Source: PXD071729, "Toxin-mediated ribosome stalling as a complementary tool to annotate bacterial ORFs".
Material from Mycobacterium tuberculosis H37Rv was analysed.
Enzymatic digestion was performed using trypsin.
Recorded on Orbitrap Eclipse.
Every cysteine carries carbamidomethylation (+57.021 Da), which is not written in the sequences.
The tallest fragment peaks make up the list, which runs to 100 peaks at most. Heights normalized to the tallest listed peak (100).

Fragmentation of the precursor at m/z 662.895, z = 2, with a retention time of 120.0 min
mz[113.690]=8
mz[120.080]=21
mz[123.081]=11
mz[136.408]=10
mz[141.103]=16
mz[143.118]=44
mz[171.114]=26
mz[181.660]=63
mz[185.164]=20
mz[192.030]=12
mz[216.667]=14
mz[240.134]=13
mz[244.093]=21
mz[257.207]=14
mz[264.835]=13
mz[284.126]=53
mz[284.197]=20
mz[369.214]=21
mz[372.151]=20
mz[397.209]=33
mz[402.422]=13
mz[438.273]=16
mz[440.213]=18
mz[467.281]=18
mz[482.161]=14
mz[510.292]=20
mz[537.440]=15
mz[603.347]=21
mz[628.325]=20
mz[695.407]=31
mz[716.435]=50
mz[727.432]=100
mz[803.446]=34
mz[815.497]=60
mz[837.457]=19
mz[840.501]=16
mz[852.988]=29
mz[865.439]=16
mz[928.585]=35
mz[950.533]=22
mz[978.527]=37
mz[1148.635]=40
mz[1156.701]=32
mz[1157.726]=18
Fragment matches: 603.347 [y5+], 716.435 [y6+], 815.497 [y7+], 928.585 [y8+], 1156.701 [y10+], 284.126 [b3+], 397.209 [b4+], 510.292 [b5+], 141.103 [a2+], 369.214 [a4+]
Rank 1: PADLLVLLDSLR
Match confidence: firm
Chemical formula: C60H105N15O18; Monoisotopic mass: 1323.7762 Da; Bond coverage: 6 of 11; Protein match: UPF0749 protein Rv1825 (Rv1825, P9WFG3); Taxon: Mycobacterium tuberculosis; Neutral mass: 1323.775 Da